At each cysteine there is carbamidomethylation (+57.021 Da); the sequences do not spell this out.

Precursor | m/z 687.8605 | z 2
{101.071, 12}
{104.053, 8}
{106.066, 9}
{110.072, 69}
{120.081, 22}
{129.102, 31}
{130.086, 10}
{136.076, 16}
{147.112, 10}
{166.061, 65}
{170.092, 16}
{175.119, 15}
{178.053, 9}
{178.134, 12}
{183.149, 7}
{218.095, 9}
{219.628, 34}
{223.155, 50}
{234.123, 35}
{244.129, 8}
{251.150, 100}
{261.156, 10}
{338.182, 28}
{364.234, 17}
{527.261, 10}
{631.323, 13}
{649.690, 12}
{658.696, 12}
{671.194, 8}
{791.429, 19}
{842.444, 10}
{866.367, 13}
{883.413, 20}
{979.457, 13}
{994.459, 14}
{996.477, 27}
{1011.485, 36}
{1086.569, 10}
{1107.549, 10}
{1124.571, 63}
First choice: IHIQLNEPFNK + a sodium ion in place of a proton (+21.982 Da) (site open)
Chance of being right: 0.90
Protein's organism: Plasmodium falciparum
Peaks accounted for:
{101.071, 12} "imm Q"
{104.053, 8} "?"
{106.066, 9} "?"
{110.072, 69} "imm H"
{120.081, 22} "imm F"
{129.102, 31} "y1-H2O"
{130.086, 10} "y1-NH3"
{136.076, 16} "?"
{147.112, 10} "y1"
{166.061, 65} "?"
{170.092, 16} "?"
{175.119, 15} "?"
{178.053, 9} "?"
{178.134, 12} "?"
{183.149, 7} "?"
{218.095, 9} "?"
{219.628, 34} "?"
{223.155, 50} "a2"
{234.123, 35} "?"
{244.129, 8} "y2-NH3"
{251.150, 100} "b2"
{261.156, 10} "y2"
{338.182, 28} "?"
{364.234, 17} "b3"
{527.261, 10} "?"
{631.323, 13} "y10^2+"
{649.690, 12} "?"
{658.696, 12} "?"
{671.194, 8} "?"
{791.429, 19} "?"
{842.444, 10} "?"
{866.367, 13} "?"
{883.413, 20} "?"
{979.457, 13} "?"
{994.459, 14} "y8-NH3"
{996.477, 27} "?"
{1011.485, 36} "y8"
{1086.569, 10} "?"
{1107.549, 10} "y9-NH3"
{1124.571, 63} "y9"

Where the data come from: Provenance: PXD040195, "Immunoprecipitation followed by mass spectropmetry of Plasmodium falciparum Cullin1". The sample was prepared from Plasmodium falciparum 3D7. The sample: material: parasite lysate (asexual erythrocytic stages); genotype: PfCullin-1 GFP knock-in; treatment: GFP-Trap immunoprecipitation; time: asynchronous culture; medium: RPMI 1640-albumax with human erythrocytes; extract: GFP-Trap eluate, in-gel tryptic digest. The digest was prepared with trypsin. Acquired on Q Exactive HF with HCD.